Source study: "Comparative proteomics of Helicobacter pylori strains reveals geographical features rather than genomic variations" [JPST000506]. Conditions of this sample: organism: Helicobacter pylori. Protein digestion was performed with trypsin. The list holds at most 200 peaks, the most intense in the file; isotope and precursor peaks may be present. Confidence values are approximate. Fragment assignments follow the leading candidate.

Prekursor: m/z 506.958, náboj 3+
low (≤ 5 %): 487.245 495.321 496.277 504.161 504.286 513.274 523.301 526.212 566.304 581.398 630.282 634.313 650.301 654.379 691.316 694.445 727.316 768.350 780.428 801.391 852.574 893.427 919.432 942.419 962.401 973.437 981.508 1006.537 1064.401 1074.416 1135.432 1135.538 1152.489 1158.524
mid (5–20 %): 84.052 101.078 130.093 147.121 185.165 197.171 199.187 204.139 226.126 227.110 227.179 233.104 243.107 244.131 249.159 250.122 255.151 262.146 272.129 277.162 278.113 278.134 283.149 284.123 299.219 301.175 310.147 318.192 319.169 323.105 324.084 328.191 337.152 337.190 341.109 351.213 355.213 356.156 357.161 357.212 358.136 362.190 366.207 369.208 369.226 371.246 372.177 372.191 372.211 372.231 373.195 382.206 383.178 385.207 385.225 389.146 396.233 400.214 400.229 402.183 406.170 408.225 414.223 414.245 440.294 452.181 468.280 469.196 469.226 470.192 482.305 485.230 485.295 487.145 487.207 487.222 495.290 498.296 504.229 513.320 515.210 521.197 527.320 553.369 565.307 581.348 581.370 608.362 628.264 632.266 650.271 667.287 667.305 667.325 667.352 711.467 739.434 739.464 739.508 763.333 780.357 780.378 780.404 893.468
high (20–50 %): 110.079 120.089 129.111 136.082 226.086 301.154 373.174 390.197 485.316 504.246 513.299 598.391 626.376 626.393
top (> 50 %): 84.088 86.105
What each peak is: 244.131 -> y2-H2O, 262.146 -> y2, 272.129 -> internal-GDV, 283.149 -> b3-H2O, 284.123 -> b3-NH3, 301.154 -> b3, 328.191 -> internal-DVL, 358.136 -> internal-NQD, 372.191 -> y3-H2O, 373.174 -> y3-NH3, 382.206 -> b4-H2O, 383.178 -> b4-NH3, 385.207 -> internal-GDVL, 390.197 -> y3, 400.214 -> b4, 406.170 -> internal-YNQ, 487.222 -> y4-NH3, 495.290 -> b5-H2O, 496.277 -> b5-NH3, 504.246 -> y4, 504.286 -> internal-LLYN, 513.299 -> b5, 521.197 -> internal-YNQD, 598.391 -> a6, 608.362 -> b6-H2O, 626.393 -> b6, 650.271 -> y5-NH3, 667.305 -> y5, 667.352 -> y11^2, 711.467 -> a7, 739.464 -> b7, 763.333 -> y6-NH3, 780.404 -> y6, 852.574 -> b8, 893.468 -> y7, 1006.537 -> y8
Possible identities:
- KGDVLLLLYNQDK: confident, 99%
PTMs: none | Backbone bonds with an ion: 10 of 12 | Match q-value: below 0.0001 | Observed mass: 1517.852 Da | Residues the ladder does not order: K1-G2, D12-K13